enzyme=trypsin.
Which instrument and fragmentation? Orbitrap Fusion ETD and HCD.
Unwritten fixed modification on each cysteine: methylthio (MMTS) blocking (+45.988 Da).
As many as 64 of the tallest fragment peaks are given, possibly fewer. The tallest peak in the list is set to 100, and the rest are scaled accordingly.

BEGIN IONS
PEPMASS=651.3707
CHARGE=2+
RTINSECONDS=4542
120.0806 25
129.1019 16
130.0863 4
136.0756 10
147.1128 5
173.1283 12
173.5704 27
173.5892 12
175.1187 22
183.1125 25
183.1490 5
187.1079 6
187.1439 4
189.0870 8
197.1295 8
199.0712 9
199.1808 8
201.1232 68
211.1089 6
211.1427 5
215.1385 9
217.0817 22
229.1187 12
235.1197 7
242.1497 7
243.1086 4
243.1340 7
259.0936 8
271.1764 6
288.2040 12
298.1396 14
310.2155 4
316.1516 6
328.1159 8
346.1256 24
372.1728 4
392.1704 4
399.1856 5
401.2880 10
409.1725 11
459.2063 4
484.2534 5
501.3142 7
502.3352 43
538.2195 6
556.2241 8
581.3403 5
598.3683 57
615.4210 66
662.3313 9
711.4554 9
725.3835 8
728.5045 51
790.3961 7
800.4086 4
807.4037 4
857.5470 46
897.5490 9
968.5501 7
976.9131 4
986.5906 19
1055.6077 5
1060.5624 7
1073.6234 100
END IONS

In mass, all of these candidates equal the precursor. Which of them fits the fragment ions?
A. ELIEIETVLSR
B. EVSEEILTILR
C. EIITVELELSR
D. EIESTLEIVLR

B, that is, EVSEEILTILR. Ion matches (b and y): 2 for A, 12 for B, 2 for C and 5 for D.

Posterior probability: 99%
Fragment matches:
175.12  y_1
187.11  int VS
187.14  int LT-CO
189.09  int SE-CO
197.13  int LT-H2O
199.07  int SE-H2O
201.12  a_2
211.11  b_2-H2O
215.14  int LT
217.08  int SE
229.12  b_2
243.13  int EI
259.09  int EE
271.18  y_2-NH3
288.20  y_2
298.14  b_3-H2O
316.15  b_3
328.12  int SEE-H2O
346.13  int SEE
401.29  y_3
459.21  int SEEI
502.34  y_4
556.22  b_5-H2O
615.42  y_5
728.50  y_6
800.41  b_7
857.55  y_7
986.59  y_8
1055.61  y_9-H2O
1073.62  y_9
Probable co-eluting peptide: LQNQLQTDLSVIPVINR, charge 3, m/z 651.04; its peaks: b_2 242.15, b_4 484.25, y_4 501.31, y_5 598.37, y_6 711.46, y_8 897.55